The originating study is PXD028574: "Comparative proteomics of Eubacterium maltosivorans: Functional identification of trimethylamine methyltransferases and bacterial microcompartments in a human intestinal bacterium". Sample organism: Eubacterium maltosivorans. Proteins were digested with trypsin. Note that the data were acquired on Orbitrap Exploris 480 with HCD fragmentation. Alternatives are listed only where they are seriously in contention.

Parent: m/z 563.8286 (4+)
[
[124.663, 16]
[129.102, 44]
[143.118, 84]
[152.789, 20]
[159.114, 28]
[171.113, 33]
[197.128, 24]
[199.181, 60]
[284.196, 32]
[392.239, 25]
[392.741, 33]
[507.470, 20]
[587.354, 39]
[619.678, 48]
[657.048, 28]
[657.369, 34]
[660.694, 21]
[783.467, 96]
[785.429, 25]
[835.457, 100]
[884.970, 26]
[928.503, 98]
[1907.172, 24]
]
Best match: GLIISVTGDKDLKEPVLEAVR
Match confidence: 90%
Also possible: none
PTMs: none
Molecular formula: C100H174N26O32
Calculated monoisotopic mass: 2251.2787 Da
Protein match: Peptidase M16 (CPZ25_006510, A0A4P9C6H6)
Residues: 739-759
Taxon: Eubacterium maltosivorans
Observed mass: 2251.285 Da
Residues the ladder does not order: G1-L2, S5-V6, T7-E14, P15-V16, L17-R21
Matched peaks: 143.12 -> a2 | 171.11 -> b2 | 197.13 -> internal-PV | 284.20 -> b3 | 392.24 -> y7++ | 587.35 -> y5 | 657.05 -> y18+++ | 783.47 -> y7 | 835.46 -> y15++ | 928.50 -> y17++